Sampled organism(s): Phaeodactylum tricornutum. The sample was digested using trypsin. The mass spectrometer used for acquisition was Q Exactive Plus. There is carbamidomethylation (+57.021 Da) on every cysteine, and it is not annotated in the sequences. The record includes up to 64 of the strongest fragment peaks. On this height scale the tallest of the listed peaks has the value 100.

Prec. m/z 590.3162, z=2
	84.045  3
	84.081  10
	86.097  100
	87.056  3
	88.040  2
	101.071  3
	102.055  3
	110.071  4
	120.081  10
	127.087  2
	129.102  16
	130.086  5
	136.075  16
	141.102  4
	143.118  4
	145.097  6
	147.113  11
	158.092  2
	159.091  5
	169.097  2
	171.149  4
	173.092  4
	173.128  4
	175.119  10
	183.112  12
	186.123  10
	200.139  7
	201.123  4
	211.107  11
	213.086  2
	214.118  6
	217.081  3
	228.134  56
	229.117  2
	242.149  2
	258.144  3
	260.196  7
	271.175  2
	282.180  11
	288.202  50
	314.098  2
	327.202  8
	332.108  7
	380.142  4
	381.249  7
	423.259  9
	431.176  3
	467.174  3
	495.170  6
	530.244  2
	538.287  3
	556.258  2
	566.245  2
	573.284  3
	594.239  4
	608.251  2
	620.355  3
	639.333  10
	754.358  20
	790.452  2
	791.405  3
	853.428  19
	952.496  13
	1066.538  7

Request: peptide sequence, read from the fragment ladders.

The precursor m/z of 590.3162 at charge 2+ translates to a neutral mass of 1178.618 Da.

Reading the y ions from the C-terminus, with water plus a proton (19.018) as the start:
y1 147.113: +128.095 = K
y2 260.196: +113.083 = L/I
y3 423.259: +163.063 = Y
y4 538.287: +115.028 = D
y5 639.333: +101.046 = T
y6 754.358: +115.025 = D
y7 853.428: +99.070 = V
y8 952.496: +99.068 = V
y9 1066.538: +114.042 = N
Last y -> MH+ (whole peptide): 113.09 = L/I

With a proton (1.007) as the starting point, the b ladder from the N-terminus reads:
b2 228.134: +227.127 = possibly A + R, or L/I + N, or Q + V (order not shown)
b3 327.202: +99.068 = V

Match = INVVDTDYLK, mass (calc.) = 1178.618 Da. Telling L from I takes more than these masses.

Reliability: 99%
Peak labels:
y1: 147.11
y2: 260.20
y3: 423.26
y4: 538.29
y5: 639.33
y6: 754.36
y7: 853.43
y8: 952.50
y9: 1066.54
b2: 228.13
b3: 327.20
y1-H2O: 129.10
y1-NH3: 130.09
b2-NH3: 211.11
a2: 200.14
internal NV-CO: 186.12
internal NV: 214.12
internal DT: 217.08
internal DTD-H2O: 314.10
internal DTD: 332.11
internal TDY: 380.14
internal VDTD: 431.18
internal DTDY: 495.17
K-NH3 immonium: 84.08
L/I immonium: 86.10
N immonium: 87.06
D immonium: 88.04
Y immonium: 136.08